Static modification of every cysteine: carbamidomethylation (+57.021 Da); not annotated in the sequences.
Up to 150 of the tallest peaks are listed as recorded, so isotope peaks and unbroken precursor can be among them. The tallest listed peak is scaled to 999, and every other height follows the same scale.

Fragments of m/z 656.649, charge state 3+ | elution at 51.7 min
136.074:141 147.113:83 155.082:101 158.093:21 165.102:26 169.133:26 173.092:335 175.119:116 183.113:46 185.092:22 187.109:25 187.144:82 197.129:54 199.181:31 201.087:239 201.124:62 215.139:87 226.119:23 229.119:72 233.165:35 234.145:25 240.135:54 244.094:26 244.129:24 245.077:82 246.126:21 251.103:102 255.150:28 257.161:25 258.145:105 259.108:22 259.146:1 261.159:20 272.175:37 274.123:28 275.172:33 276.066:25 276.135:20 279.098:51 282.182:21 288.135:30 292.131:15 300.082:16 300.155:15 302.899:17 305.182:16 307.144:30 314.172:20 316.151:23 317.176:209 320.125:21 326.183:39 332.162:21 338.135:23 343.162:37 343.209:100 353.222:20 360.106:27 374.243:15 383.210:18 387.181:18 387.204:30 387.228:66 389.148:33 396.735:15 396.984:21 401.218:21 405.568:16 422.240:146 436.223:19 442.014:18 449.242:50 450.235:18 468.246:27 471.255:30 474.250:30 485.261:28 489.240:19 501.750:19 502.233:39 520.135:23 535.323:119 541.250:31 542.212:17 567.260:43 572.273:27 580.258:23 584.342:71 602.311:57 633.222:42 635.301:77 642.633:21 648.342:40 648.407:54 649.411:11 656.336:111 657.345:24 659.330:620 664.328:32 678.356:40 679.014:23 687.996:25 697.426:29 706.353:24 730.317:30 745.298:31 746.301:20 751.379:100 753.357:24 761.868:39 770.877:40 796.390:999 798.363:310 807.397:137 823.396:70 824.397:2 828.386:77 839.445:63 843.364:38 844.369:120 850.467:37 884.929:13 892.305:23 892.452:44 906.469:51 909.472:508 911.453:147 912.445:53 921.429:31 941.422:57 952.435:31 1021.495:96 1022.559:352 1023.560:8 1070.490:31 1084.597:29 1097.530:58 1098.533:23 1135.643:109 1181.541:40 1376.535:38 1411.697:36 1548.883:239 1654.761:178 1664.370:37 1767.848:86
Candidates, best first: {"AELDEDCLLLHGQMPAR": "firm, 99%"}
Modified residues: only the fixed ones
Formula: C82H134N24O28S2
Monoisotopic mass: 1966.9241 Da
Bonds covered: 12 of 16
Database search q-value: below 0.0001
Observed mass: 1966.925 Da
Residues whose order the peaks leave open: A1-E2, D4-D6, P15-A16
Marked peaks: 158.09 y1-NH3+, 173.09 a2+, 175.12 y1+, 201.09 b2+, 229.12 y4-NH3++, 245.08 int(DE), 246.13 int(CL-CO), 274.12 int(CL), 276.07 int(DC), 314.17 b3+, 326.18 y3-NH3+, 343.21 y3+, 360.11 int(DED), 387.20 int(CLL), 389.15 int(DCL), 474.25 y4+, 502.23 int(DCLL), 520.14 int(DEDC), 602.31 y5+, 648.34 y11++, 659.33 y6+, 761.87 y13-NH3++, 796.39 y7+, 892.45 y8-NH3+, 909.47 y8+, 1022.56 y9+, 1023.56 y9+ iso1, 1135.64 y10+, 1654.76 y14+, 1767.85 y15+

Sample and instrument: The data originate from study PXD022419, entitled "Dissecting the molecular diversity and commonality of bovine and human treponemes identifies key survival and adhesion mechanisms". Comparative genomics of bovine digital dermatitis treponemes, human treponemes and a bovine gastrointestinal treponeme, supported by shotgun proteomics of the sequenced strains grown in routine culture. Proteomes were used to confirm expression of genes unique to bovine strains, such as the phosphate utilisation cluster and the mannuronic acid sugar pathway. Sample conditions: organism: Treponema phagedenis; material: cell pellet. Proteins were proteolysed with trypsin. Instrument for these spectra: Q Exactive.